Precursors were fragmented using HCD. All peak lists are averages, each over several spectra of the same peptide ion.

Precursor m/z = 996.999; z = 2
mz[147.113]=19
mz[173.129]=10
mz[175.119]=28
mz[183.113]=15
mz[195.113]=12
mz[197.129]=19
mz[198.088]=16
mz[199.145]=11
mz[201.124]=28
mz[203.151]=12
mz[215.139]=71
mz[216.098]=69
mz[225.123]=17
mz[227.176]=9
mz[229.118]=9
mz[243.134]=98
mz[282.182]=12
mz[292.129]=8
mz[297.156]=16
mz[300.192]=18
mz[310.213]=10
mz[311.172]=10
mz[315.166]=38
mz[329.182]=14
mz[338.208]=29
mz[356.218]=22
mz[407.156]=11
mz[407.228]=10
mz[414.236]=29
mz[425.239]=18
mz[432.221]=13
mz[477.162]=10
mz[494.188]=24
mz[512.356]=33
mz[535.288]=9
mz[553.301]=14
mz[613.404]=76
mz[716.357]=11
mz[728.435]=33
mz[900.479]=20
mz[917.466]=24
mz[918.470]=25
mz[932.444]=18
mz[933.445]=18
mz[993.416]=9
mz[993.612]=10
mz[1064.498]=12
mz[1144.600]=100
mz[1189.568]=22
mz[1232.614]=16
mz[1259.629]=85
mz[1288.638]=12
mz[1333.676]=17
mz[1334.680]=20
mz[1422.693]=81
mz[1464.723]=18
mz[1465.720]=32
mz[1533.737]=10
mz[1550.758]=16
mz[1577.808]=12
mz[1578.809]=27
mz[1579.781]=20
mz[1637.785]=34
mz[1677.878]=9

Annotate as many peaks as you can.
175.119,y1+ +R
512.356,y4+ +P[Dimethyl]IV
613.404,y5+ +T
728.435,y6+ +D
900.479,y8+ +GD
1144.600,y10+ +FP
1259.629,y11+ +D
1422.693,y12+ +Y
1550.758,y13+ +Q
1637.785,y14+ +S
243.134,b2+ +EL
356.218,b3+ +L
1533.737,y13-NH3+
225.123,b2-H2O+
338.208,b3-H2O+
425.239,b4-H2O+
553.301,b5-H2O+
716.357,b6-H2O+
215.139,a2+
173.129,int LS-CO
183.113,int LS-H2O
198.088,int SQ-H2O
201.124,int LS
216.098,int SQ
227.176,int LL
292.129,int QY
311.172,int LSQ-H2O
329.182,int LSQ
407.156,int QYD
494.188,int SQYD

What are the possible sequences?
{"ELLSQYDFPGDDTP[Dimethyl]IVR": 0.99}

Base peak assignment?
At m/z 1144.600: y10+, corresponding to the last 10 residues (FPGDDTPIVR), charge 1+.